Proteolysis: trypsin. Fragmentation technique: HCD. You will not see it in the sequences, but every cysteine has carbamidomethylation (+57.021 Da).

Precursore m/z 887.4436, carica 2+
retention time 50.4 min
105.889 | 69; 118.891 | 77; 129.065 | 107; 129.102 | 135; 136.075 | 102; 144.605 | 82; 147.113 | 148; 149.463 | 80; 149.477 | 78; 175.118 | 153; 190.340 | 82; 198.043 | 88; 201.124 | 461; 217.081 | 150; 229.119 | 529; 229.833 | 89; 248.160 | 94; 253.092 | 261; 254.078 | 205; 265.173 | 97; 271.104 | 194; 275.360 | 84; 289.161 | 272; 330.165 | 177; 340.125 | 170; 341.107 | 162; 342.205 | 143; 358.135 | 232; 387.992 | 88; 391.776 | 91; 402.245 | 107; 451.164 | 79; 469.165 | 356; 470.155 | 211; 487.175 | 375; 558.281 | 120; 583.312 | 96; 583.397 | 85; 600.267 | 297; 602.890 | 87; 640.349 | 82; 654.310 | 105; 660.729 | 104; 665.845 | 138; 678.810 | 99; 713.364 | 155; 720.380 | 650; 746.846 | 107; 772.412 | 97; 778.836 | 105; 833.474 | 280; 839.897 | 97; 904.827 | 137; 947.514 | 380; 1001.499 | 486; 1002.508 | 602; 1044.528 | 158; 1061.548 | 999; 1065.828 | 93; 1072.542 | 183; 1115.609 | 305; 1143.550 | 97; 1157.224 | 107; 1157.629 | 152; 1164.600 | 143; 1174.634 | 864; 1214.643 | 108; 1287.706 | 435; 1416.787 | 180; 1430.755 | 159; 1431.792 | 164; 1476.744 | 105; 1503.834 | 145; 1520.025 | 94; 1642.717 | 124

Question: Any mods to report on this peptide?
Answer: Yes, the following: acetylation on the N-terminus.

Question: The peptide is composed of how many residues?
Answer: 15 residues long.

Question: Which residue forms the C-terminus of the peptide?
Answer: That is arginine (R).

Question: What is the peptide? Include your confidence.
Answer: (+42.01)-NNSELLNNLGNFINR
Reliability: secure, 99%

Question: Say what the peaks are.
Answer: a1 129.065; y1 175.118; int SE 217.081; b2-18 253.092; b2-17 254.078; b2 271.104; y2 289.161; int SEL 330.165; b3-18 340.125; b3-17 341.107; b3 358.135; y3 402.245; b4-18 469.165; b4-17 470.155; b4 487.175; b5 600.267; y6 720.380; y7 833.474; y8 947.514; y9-17 1044.528; y9 1061.548; y10-17 1157.629; y10 1174.634; y11 1287.706; y12 1416.787

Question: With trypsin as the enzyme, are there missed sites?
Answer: No missed sites.

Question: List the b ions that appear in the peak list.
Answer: b2, b3, b4 and b5.

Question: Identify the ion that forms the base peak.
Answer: m/z 1061.548 represents y9, namely the last 9 residues (NNLGNFINR), charge 1+.

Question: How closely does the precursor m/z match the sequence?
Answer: Error in ppm: -4.5 (calculated m/z 887.4476).